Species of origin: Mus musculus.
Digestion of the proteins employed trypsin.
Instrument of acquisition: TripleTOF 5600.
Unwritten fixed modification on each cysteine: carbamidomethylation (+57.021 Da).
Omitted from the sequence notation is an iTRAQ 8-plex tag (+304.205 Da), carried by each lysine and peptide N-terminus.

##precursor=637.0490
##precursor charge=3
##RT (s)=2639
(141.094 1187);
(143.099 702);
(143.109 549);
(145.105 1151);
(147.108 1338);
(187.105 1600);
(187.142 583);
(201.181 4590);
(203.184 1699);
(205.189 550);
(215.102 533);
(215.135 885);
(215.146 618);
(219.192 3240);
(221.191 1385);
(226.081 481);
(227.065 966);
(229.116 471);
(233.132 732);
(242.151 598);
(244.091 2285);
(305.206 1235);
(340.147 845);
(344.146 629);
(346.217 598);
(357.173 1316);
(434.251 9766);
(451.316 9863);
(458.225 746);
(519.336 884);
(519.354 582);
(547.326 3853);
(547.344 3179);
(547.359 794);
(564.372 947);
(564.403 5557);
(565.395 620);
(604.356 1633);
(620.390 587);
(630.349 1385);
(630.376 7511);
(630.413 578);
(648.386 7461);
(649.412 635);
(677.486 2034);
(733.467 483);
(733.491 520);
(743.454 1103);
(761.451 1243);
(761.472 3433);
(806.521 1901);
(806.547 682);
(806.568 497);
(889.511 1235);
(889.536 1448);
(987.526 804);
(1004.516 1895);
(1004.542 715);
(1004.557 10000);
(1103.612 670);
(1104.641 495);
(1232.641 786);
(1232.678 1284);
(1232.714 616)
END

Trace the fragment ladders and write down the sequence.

In neutral form, the 3+ precursor at m/z 637.0490 has a mass of 1908.125 Da.

y fragments, read from the C-terminus, starting with one water and one proton (19.018):
y1 451.316: +432.298 = K(+304.21)
y2 564.403: +113.087 = L/I
y3 677.486: +113.083 = L/I
y4 806.521: +129.035 = E
Mass difference, last y ion to MH+: 1102.61 = an open gap

For the b series, read from the N-terminus and start from a proton (1.007):
b1 434.251: +433.244 = E with the terminal +304.21
b2 547.344: +113.093 = L/I
b3 648.386: +101.042 = T
b4 761.472: +113.086 = L/I
b5 889.536: +128.064 = Q
b6 1004.557: +115.021 = D
b7 1103.612: +99.055 = V

Matched to ELTLQDVELLK, 1908.139 Da calc. The steps do not tell L from I, so the letters chosen there are not shown by the ladders.

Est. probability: 99%
Fragment annotation: 215.102 internal-DV, 229.116 internal-VE, 242.151 internal-LQ, 244.091 internal-QD, 344.146 internal-DVE, 434.251 b1, 451.316 y1, 458.225 internal-TLQD, 519.336 a2, 547.344 b2, 564.403 y2, 620.390 a3, 630.376 b3-H2O, 648.386 b3, 677.486 y3, 743.454 b4-H2O, 761.472 b4, 806.521 y4, 889.536 b5, 987.526 b6-NH3, 1004.557 b6, 1103.612 b7, 1232.678 b8